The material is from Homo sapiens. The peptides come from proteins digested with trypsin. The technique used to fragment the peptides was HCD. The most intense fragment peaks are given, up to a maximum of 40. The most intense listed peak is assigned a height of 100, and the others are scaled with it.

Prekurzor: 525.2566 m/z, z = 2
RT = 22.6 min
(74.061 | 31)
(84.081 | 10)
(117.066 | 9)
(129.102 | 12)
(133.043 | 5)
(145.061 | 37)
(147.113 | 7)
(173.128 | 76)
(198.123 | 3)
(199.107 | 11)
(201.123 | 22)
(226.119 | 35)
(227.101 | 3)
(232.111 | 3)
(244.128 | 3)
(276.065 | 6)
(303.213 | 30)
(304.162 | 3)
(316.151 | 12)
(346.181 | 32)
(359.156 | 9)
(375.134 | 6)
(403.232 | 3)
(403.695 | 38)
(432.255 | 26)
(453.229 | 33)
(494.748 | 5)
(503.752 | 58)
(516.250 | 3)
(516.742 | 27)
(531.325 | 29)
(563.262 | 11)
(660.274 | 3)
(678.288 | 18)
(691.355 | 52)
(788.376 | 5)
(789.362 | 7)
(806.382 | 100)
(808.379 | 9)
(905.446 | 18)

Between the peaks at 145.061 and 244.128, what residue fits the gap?
The distance between the peaks is 99.067, which fits the residue mass of valine (V), 99.068.

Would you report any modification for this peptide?
Yes. Present: carbamylation on the N-terminus and carbamidomethylation on C4.

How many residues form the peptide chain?
Length: 8 residues.

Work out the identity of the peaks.
y1 = 147.113; y2 = 303.213; y3 = 432.255; y4 = 531.325; y5 = 691.355; y5^2 = 346.181; y6 = 806.382; y6^2 = 403.695; y7 = 905.446; y7^2 = 453.229; b1 = 145.061; b2 = 244.128; b3 = 359.156; y1-H2O = 129.102; y6-H2O = 788.376; y6-NH3 = 789.362; b2-H2O = 226.119; a1 = 117.066; precursor-H2O^2 = 516.250; precursor-NH3^2 = 516.742; int(DC[Carbamidomethyl]) = 276.065; int(VDC[Carbamidomethyl]) = 375.134; immonium T = 74.061; immonium K-NH3 = 84.081; immonium C(cam) = 133.043

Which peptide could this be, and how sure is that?
1. [Carbamyl]-TVDC[Carbamidomethyl]VERK - firm, 99%

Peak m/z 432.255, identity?
The identity of the m/z 432.255 peak is y3: the last 3 residues (ERK), charge 1+.

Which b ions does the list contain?
b1, b2 and b3.

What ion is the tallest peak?
m/z 806.382 = y6; the last 6 residues (DCVERK), charge 1+.